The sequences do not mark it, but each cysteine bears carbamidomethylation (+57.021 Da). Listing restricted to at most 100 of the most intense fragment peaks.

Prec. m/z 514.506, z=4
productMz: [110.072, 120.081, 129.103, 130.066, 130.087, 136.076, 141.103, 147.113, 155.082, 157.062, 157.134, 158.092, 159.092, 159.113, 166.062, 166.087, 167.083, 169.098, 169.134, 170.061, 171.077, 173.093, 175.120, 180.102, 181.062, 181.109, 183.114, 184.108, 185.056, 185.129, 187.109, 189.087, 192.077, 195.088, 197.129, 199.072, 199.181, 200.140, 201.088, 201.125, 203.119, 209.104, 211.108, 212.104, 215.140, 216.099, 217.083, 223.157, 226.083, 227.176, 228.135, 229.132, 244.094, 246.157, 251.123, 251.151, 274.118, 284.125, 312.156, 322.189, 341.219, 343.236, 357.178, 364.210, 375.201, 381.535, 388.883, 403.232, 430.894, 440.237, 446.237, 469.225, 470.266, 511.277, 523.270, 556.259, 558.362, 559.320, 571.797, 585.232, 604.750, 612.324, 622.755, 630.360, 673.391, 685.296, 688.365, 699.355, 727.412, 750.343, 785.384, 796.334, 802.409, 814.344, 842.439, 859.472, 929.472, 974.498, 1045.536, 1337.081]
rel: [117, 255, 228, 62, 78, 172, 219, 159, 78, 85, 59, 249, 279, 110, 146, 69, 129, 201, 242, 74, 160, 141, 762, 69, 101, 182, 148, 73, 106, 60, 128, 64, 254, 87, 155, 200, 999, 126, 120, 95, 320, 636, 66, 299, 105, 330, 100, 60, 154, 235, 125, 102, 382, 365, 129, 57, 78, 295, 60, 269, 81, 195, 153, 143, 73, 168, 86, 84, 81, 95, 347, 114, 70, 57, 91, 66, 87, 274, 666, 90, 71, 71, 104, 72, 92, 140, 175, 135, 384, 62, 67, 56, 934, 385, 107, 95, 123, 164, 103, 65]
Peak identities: 110.072 Imm-H, 129.103 y1-18, 130.087 y1-17, 147.113 y1, 159.092 Imm-W, 181.109 a2, 209.104 b2, 284.125 internal PAD, 322.189 b3, 343.236 y3, 381.535 y10^3+, 469.225 b4, 523.270 y9^2+, 556.259 b5, 558.362 y5, 571.797 y10^2+, 585.232 internal PADWD, 612.324 y11-18^2+, 673.391 y6, 685.296 b6, 750.343 b7-64, 785.384 y14-17^2+, 796.334 b7-18, 814.344 b7, 842.439 y7-17, 859.472 y7, 974.498 y8, 1045.536 y9
Sequence: AHLM(+15.99)SEEVPADWDSKPVK
P(correct): 0.99
Chemical formula: C90H139N23O30S
Calculated monoisotopic mass: 2053.9779 Da
Share of listed intensity explained: 29%
Neutral mass: 2053.995 Da
Stretches of unproven order: A1-H2, S14-K15, P16-V17

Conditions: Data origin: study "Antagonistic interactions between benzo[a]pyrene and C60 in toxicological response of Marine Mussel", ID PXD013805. The sample was taken from Mytilus galloprovincialis. Sample details: material: digestive gland. Digestion protease: trypsin. The instrument in this experiment was LTQ Orbitrap Velos.